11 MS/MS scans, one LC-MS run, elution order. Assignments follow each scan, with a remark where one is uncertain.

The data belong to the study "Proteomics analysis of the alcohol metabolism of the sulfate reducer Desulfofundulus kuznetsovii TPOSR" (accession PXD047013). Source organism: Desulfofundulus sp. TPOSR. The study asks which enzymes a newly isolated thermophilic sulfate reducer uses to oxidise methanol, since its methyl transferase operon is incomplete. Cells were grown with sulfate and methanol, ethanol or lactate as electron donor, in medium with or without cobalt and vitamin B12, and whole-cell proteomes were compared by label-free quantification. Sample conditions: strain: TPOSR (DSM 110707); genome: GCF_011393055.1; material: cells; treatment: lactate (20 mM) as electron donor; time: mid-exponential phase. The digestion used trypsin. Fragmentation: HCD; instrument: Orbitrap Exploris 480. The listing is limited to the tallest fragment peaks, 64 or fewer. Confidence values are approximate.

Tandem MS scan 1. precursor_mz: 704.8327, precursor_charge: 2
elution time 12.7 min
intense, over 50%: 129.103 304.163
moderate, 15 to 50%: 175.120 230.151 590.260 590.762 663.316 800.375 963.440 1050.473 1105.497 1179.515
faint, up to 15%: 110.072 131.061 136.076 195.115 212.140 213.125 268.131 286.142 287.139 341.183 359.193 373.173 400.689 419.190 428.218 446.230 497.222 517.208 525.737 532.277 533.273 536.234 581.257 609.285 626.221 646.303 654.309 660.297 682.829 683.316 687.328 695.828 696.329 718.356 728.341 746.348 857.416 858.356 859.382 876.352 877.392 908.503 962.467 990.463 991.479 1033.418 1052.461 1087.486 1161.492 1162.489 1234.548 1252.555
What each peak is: 175.12: y1; 304.16: y2; 419.19: y3; 532.28: y4; 663.32: y5; 800.38: y6; 400.69: y6²⁺; 963.44: y7; 1050.47: y8; 525.74: y8²⁺; 1179.52: y9; 590.26: y9²⁺; 654.31: y10²⁺; 230.15: b2; 359.19: b3; 446.23: b4; 609.29: b5; 746.35: b6; 877.39: b7; 1105.50: b9; 1234.55: b10; 287.14: y2-NH3; 1161.49: y9-H2O; 1162.49: y9-NH3; 581.26: y9-H2O²⁺; 212.14: b2-H2O; 213.13: b2-NH3; 341.18: b3-H2O; 428.22: b4-H2O; 728.34: b6-H2O; 859.38: b7-H2O; 1087.49: b9-H2O; 718.36: a6; 695.83: parent-H2O²⁺; 497.22: internal-HMID; 517.21: internal-ESYH; 110.07: imm H; 136.08: imm Y; 590.76: y9²⁺+i; 696.33: parent-H2O²⁺+i
Proposed peptide: TKESYHMIDER [0.99]
Modified residues: none | Theoretical neutral mass: 1407.6453 Da | Share of listed intensity explained: 81% | From protein: D-3-phosphoglycerate dehydrogenase (SAMN02745219_03140, A0A1M6LFM6)

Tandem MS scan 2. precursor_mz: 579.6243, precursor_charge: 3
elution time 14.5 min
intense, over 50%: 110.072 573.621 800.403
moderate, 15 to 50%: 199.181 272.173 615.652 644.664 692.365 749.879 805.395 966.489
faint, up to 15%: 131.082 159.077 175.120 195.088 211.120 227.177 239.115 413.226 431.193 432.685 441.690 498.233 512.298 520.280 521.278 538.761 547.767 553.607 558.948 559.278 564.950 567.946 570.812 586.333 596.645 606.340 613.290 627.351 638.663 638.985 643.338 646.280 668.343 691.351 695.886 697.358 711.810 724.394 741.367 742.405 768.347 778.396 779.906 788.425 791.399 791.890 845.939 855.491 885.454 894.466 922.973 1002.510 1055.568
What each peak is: 175.12: y1; 413.23: y3; 512.30: y4; 643.34: y5; 742.41: y6; 855.49: y7; 1055.57: y9; 606.34: y10²⁺; 692.37: y12²⁺; 749.88: y13²⁺; 800.40: y14²⁺; 239.12: b2; 441.69: b8²⁺; 498.23: b9²⁺; 547.77: b10²⁺; 613.29: b11²⁺; 724.39: y6-H2O; 741.37: y13-NH3²⁺; 791.40: y14-H2O²⁺; 791.89: y14-NH3²⁺; 432.69: b8-H2O²⁺; 538.76: b10-H2O²⁺; 211.12: a2; 573.62: parent-H2O³⁺; 110.07: imm H
Proposed peptide: HTDGDRAEIVMVTHR [0.99]
Modified residues: none | Theoretical neutral mass: 1735.8424 Da | Share of listed intensity explained: 60% | From protein: Homoserine dehydrogenase (SAMN02745219_03400, A0A1M6MCQ2)

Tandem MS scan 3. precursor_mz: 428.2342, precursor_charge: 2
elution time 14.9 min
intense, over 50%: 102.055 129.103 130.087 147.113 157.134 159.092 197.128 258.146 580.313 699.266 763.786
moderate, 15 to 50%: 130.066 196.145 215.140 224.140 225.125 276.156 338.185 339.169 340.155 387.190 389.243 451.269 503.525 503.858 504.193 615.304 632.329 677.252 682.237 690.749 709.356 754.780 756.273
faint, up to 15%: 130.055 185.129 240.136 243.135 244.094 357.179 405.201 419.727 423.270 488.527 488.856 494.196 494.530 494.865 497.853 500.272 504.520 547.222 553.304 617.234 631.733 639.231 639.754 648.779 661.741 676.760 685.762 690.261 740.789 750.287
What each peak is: 147.11: y1; 276.16: y2; 405.20: y3; 338.19: b3; 451.27: b4; 580.31: b5; 709.36: b6; 129.10: y1-H2O; 130.09: y1-NH3; 258.15: y2-H2O; 387.19: y3-H2O; 500.27: y4-H2O; 102.06: imm E
Proposed peptide: IHSIEEK [0.65]; alternatively LHSLEEK [0.15]
The sequence fits with Ile and with Leu.

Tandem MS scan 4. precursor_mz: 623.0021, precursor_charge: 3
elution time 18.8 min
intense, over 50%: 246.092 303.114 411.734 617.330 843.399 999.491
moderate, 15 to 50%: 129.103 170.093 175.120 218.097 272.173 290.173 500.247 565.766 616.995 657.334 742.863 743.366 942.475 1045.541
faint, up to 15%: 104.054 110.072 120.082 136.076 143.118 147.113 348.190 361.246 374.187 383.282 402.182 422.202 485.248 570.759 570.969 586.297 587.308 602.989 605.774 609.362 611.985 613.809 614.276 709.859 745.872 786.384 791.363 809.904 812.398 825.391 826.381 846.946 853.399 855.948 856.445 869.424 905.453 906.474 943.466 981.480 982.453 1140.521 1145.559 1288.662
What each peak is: 175.12: y1; 290.17: y4²⁺; 411.73: y6²⁺; 742.86: y12²⁺; 383.28: b3; 1045.54: b9; 1288.66: b11; 846.95: b14²⁺; 812.40: y13-NH3²⁺; 709.86: b12-NH3²⁺; 617.00: parent-H2O³⁺; 617.33: parent-NH3³⁺; 120.08: imm F; 743.37: y12²⁺+i
Proposed peptide: ILRPEFSSDKDFTRR [0.90]
Modified residues: none | Theoretical neutral mass: 1865.9748 Da | Share of listed intensity explained: 25% | From protein: non-specific serine/threonine protein kinase (SAMN02745219_00459, A0A1M6BP58)

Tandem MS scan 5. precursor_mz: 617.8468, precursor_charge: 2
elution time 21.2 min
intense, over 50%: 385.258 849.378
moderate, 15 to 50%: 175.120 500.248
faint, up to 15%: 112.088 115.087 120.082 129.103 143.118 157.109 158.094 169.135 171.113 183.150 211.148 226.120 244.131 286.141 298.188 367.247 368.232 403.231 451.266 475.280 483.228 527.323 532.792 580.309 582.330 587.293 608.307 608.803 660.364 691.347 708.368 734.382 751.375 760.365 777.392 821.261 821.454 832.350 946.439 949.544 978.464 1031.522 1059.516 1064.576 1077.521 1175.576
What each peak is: 175.12: y1; 451.27: y3; 580.31: y4; 708.37: y5; 821.45: y6; 949.54: y7; 475.28: y7²⁺; 1064.58: y8; 532.79: y8²⁺; 582.33: y9²⁺; 171.11: b2; 286.14: b3; 527.32: b5; 157.11: y1-H2O; 158.09: y1-NH3; 691.35: y5-NH3; 143.12: a2; 112.09: imm R-NH3
Proposed peptide: AVDKLQELYR [0.99]
Modified residues: none | Theoretical neutral mass: 1233.6717 Da | Share of listed intensity explained: 24% | From protein: succinate dehydrogenase (SAMN02745219_01469, A0A1M6FHB4)

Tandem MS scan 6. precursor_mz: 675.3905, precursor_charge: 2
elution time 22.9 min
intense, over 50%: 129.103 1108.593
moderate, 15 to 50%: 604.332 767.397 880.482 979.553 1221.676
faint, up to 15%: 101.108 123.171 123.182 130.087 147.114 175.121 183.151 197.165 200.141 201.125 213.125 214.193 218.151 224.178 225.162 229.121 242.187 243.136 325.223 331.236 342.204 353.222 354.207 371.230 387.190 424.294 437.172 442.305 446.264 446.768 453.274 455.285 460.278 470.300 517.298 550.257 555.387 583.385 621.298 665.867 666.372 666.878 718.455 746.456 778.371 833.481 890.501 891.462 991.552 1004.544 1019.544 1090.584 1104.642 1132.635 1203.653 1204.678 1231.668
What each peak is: 147.11: y1; 218.15: y2; 331.24: y3; 460.28: y4; 517.30: y5; 604.33: y6; 767.40: y7; 880.48: y8; 979.55: y9; 1108.59: y10; 1221.68: y11; 242.19: b2; 371.23: b3; 470.30: b4; 583.39: b5; 746.46: b6; 833.48: b7; 890.50: b8; 1019.54: b9; 1132.64: b10; 129.10: y1-H2O; 130.09: y1-NH3; 200.14: y2-H2O; 201.13: y2-NH3; 1090.58: y10-H2O; 224.18: b2-H2O; 225.16: b2-NH3; 353.22: b3-H2O; 354.21: b3-NH3; 453.27: b4-NH3; 101.11: a1; 214.19: a2; 442.31: a4; 555.39: a5; 718.46: a6; 991.55: a9; 1104.64: a10; 666.88: parent-NH3²⁺; 229.12: internal-EV; 243.14: internal-IE; 342.20: internal-IEV; 387.19: internal-SGEL; 437.17: internal-YSGE; 455.29: internal-IEVI
Proposed peptide: KIEVIYSGELAK [0.99]
Modified residues: none | Theoretical neutral mass: 1348.7602 Da | Share of listed intensity explained: 87% | From protein: D-3-phosphoglycerate dehydrogenase (SAMN02745219_03140, A0A1M6LFM6)

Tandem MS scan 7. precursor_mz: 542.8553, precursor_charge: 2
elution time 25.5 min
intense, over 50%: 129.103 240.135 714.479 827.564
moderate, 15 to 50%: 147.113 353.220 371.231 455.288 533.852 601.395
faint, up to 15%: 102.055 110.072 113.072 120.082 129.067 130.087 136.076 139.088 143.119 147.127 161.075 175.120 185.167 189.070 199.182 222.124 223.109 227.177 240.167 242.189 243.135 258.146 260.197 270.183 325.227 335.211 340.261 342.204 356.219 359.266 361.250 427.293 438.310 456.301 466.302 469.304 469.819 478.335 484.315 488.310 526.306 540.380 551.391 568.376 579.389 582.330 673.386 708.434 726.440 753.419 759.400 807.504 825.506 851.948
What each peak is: 147.11: y1; 260.20: y2; 359.27: y3; 488.31: y4; 601.40: y5; 714.48: y6; 827.56: y7; 478.34: y8²⁺; 258.15: b2; 371.23: b3; 484.32: b4; 726.44: b6; 825.51: b7; 129.10: y1-H2O; 130.09: y1-NH3; 242.19: y2-H2O; 469.82: y8-NH3²⁺; 240.14: b2-H2O; 353.22: b3-H2O; 466.30: b4-H2O; 579.39: b5-H2O; 708.43: b6-H2O; 807.50: b7-H2O; 102.06: a1; 533.85: parent-H2O²⁺; 199.18: internal-II-CO; 227.18: internal-II; 243.14: internal-LE; 340.26: internal-IIL; 342.20: internal-LEV; 356.22: internal-ILE; 455.29: internal-ILEV; 469.30: internal-IILE
Proposed peptide: EKIILEVIK [0.99]
Modified residues: none | Theoretical neutral mass: 1083.6903 Da | Share of listed intensity explained: 82% | From protein: LexA repressor (lexA, A0A1M6BKH9)

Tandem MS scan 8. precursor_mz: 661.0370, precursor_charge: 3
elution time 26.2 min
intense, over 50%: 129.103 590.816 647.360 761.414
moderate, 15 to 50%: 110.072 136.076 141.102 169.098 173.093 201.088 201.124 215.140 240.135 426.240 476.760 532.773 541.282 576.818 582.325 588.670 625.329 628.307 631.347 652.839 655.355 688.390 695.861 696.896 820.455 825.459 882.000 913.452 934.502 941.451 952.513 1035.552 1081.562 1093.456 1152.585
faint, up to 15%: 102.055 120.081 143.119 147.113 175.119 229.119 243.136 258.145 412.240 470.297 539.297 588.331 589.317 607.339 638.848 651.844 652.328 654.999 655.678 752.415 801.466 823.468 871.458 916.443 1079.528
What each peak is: 589.32: y5; 688.39: y6; 801.47: y7; 607.34: b5; 426.24: b7²⁺; 952.51: b8; 476.76: b8²⁺; 1081.56: b9; 541.28: b9²⁺; 590.82: b10²⁺; 647.36: b11²⁺; 696.90: b12²⁺; 761.41: b13²⁺; 825.46: b14²⁺; 882.00: b15²⁺; 201.09: y2-H2O; 169.10: b2-NH3; 934.50: b8-H2O; 532.77: b9-NH3²⁺; 638.85: b11-NH3²⁺; 752.42: b13-H2O²⁺; 655.36: parent-NH3³⁺; 201.12: internal-EV-CO; 215.14: internal-IE-CO; 229.12: internal-EV; 240.14: internal-EK-H2O; 243.14: internal-IE; 258.15: internal-EK; 470.30: internal-IVEK; 102.06: imm E; 110.07: imm H; 120.08: imm F
Proposed peptide: KGHRQPFTEVIVEKIEA [0.99]
Modified residues: none | Theoretical neutral mass: 1980.0793 Da | Share of listed intensity explained: 54% | From protein: Large ribosomal subunit protein bL21 (rplU, A0A1M6FIA6)

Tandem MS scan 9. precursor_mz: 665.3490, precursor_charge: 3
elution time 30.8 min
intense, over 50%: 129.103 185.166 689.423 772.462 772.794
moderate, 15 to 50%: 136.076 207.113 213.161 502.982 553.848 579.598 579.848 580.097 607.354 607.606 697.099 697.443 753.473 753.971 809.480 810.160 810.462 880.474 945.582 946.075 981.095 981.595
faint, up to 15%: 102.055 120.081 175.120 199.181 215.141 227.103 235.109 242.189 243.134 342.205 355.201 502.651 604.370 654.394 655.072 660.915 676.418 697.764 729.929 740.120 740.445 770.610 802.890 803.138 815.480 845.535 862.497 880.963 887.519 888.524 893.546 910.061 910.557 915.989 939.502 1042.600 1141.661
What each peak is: 1042.60: y9; 1141.66: y10; 729.93: y13²⁺; 880.47: y16²⁺; 915.99: y17²⁺; 235.11: b2; 129.10: y1-H2O; 207.11: a2; 102.06: imm E; 120.08: imm F; 136.08: imm Y
Proposed peptide: YAGDEFAVVTVRPLEEAK [0.90]
Modified residues: none | Theoretical neutral mass: 1993.0157 Da | Share of listed intensity explained: 18% | From protein: Diguanylate cyclase (GGDEF) domain-containing protein (SAMN02745219_02483, A0A1M6J154)

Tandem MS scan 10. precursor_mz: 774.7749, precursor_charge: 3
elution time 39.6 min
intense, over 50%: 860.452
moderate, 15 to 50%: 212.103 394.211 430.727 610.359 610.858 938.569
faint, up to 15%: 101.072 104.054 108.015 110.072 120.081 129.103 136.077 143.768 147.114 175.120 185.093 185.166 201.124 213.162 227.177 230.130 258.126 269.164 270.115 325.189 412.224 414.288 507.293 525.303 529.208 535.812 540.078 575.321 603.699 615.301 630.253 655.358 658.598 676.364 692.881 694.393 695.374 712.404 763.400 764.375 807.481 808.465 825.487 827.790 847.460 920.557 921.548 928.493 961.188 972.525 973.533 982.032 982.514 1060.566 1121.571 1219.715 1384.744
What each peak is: 175.12: y1; 575.32: y5; 676.36: y6; 763.40: y7; 860.45: y8; 430.73: y8²⁺; 973.53: y9; 1060.57: y10; 1384.74: y13; 692.88: y13²⁺; 227.18: b2; 712.40: b7; 825.49: b8; 938.57: b9; 694.39: b7-H2O; 695.37: b7-NH3; 807.48: b8-H2O; 808.47: b8-NH3; 920.56: b9-H2O; 921.55: b9-NH3; 185.09: internal-PS; 201.12: internal-LS; 212.10: internal-PN; 325.19: internal-IPN; 412.22: internal-PNLS; 525.30: internal-PNLSI; 101.07: imm Q
Proposed peptide: ILAANTQLIPNLSIPSTETGIR [0.99]
Modified residues: none | Theoretical neutral mass: 2321.2955 Da | Share of listed intensity explained: 58% | From protein: DNA integrity scanning protein DisA (disA, A0A1M6MKQ6)

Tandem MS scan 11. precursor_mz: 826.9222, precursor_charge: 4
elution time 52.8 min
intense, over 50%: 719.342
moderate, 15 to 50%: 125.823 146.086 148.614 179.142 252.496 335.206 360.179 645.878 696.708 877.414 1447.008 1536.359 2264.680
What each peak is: 146.09: y3²⁺; 719.34: y7; 360.18: y7²⁺; 877.41: y9
Proposed peptide: AAELLM[Oxidation]LMAEDLGVDTPKVPFVASAPEAMSGK [0.30]; alternatively AAELLMLM[Oxidation]AEDLGVDTPKVPFVASAPEAMSGK [0.30]
The site of the modification is ambiguous.